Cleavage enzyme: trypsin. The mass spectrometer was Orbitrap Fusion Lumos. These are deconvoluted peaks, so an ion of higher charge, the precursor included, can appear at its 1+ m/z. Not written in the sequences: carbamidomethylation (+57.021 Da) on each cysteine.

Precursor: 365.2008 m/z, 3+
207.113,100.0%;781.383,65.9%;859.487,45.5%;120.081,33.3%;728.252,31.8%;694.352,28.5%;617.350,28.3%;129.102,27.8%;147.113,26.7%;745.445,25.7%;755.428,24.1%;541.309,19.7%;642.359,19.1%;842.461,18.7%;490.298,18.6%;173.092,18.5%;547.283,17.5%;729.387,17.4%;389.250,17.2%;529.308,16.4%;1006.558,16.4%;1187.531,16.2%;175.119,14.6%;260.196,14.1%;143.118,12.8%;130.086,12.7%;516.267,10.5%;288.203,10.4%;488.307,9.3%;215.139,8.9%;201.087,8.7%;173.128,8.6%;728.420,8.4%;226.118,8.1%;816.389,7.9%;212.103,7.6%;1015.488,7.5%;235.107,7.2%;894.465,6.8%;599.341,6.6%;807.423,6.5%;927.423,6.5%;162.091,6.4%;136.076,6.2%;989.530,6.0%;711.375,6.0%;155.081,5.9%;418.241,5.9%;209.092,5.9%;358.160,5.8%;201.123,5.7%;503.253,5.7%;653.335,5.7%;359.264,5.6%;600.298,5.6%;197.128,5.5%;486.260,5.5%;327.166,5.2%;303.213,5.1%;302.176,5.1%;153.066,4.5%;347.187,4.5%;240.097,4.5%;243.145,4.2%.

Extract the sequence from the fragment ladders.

With m/z 365.2008 and charge 3+, the precursor has a neutral mass of 1092.581 Da.

y ladder, starting at 19.018 for water plus a proton, read from the C-terminus:
y1 147.113: +128.095 = K
y2 260.196: +113.083 = L/I
y3 359.264: +99.068 = V
y4 488.307: +129.043 = E
y5 617.350: +129.043 = E
y6 745.445: +128.095 = K
y7 859.487: +114.042 = N
y8 1006.558: +147.071 = F
Delta (MH+ - last y): 87.03 = S

So the match is SFNKEEVLK, and its mass works out to 1092.582 Da. The steps do not tell L from I, so the letters chosen there are not shown by the ladders.

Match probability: 99%
Labelled peaks: 207.113 a2; 859.487 y7; 120.081 F immonium; 617.350 y5; 129.102 y1-H2O; 147.113 y1; 745.445 y6; 842.461 y7-NH3; 1006.558 y8; 260.196 y2; 130.086 y1-NH3; 488.307 y4; 728.420 y6-NH3; 816.389 b7-H2O; 235.107 b2; 599.341 y5-H2O; 989.530 y8-NH3; 358.160 int(EEV); 359.264 y3